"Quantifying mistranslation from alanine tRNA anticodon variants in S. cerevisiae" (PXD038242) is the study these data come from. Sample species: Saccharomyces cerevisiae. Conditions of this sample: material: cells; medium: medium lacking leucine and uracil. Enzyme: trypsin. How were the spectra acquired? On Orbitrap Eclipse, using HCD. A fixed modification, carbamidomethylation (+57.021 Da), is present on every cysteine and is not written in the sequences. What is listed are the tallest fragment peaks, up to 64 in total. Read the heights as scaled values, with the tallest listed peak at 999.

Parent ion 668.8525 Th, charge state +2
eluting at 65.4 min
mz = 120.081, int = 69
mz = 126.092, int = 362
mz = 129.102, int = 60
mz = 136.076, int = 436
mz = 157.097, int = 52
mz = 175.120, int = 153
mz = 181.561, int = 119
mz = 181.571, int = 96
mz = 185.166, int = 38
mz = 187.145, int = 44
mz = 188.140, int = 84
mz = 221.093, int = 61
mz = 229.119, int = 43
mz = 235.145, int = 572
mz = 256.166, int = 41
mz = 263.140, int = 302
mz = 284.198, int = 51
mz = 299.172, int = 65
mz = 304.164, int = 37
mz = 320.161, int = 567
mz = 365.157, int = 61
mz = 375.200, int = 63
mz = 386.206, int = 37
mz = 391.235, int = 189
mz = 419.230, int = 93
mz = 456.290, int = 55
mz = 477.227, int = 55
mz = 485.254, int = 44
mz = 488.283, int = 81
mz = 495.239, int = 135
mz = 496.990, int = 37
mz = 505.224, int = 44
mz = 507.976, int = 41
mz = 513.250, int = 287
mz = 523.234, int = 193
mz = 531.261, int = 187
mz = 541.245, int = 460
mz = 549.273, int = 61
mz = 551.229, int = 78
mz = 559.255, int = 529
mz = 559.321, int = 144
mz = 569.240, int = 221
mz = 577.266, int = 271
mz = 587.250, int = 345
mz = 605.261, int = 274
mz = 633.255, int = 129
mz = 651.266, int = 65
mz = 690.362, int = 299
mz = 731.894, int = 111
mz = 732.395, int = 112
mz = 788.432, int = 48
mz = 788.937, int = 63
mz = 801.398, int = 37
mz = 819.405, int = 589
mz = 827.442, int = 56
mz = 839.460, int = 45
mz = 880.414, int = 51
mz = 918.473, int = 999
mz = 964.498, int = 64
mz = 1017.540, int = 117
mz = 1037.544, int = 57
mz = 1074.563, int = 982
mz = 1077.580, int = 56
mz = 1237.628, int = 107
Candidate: VYGVVEMALAER (high, 99%)
PTMs: none
Backbone bonds with an ion: 11 of 11
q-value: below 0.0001
Protein: Transcriptional regulator URE2 (URE2, P23202)
Protein's organism: Saccharomyces cerevisiae
Observed mass: 1335.690 Da
Order taken from the database: none
Fragment assignments: 129.102 = int(GV-28), 136.076 = Imm-Y, 157.097 = int(GV), 175.120 = y1, 221.093 = int(YG), 229.119 = int(VE), 235.145 = a2, 256.166 = int(GVV), 263.140 = b2, 304.164 = y2, 320.161 = b3, 375.200 = y3, 391.235 = a4, 419.230 = b4, 488.283 = y4, 559.321 = y5, 690.362 = y6, 801.398 = y7-18, 819.405 = y7, 918.473 = y8, 1017.540 = y9, 1074.563 = y10, 1237.628 = y11